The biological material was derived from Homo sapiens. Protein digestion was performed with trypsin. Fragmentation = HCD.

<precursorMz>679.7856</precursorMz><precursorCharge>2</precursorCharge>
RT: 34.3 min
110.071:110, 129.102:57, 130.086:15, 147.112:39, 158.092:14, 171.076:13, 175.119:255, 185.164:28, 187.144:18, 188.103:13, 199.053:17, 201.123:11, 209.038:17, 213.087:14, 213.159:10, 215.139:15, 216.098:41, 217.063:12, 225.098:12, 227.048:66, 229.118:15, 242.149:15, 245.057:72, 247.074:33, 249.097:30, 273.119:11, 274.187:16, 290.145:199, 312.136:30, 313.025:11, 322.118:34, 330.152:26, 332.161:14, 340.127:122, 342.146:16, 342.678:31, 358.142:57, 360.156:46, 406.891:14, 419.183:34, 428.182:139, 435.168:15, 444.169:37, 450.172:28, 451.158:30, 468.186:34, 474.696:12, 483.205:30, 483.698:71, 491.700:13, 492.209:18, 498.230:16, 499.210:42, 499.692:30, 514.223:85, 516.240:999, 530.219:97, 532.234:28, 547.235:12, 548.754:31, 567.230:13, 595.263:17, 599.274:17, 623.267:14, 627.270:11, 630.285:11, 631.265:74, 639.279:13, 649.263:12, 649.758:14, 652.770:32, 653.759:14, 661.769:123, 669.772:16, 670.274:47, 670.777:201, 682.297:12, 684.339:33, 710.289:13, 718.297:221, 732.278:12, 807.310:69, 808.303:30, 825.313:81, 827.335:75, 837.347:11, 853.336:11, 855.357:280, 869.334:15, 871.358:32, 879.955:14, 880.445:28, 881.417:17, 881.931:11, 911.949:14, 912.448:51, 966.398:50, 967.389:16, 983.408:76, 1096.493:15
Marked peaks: 175.12 is y1; 290.15 is y2; 419.18 is y3; 516.24 is y4; 631.27 is y5; 718.30 is y6; 855.36 is y7; 428.18 is y7 2+; 983.41 is y8; 492.21 is y8 2+; 1096.49 is y9; 548.75 is y9 2+; 599.27 is y10 2+; 158.09 is y1-NH3; 273.12 is y2-NH3; 498.23 is y4-H2O; 499.21 is y4-NH3; 837.35 is y7-H2O; 966.40 is y8-NH3; 483.21 is y8-H2O 2+; 483.70 is y8-NH3 2+; 623.27 is b5-NH3; 312.14 is b5-NH3 2+; 710.29 is b6-NH3; 825.31 is b7-NH3; 670.78 is precursor-NH3 2+; 187.14 is TL-CO internal; 213.09 is DP internal; 215.14 is TL internal; 225.10 is HS internal; 242.15 is LQ internal; 340.13 is HSD internal; 110.07 is immonium H
Likeliest peptide: C(+57.02)TLQHSDPEDR at M+1
ID confidence: fairly high
Molecular formula: C53H84N18O22S; Calculated monoisotopic mass: 1356.5728 Da; Share of listed intensity explained: 63%; Bonds covered: 10 of 10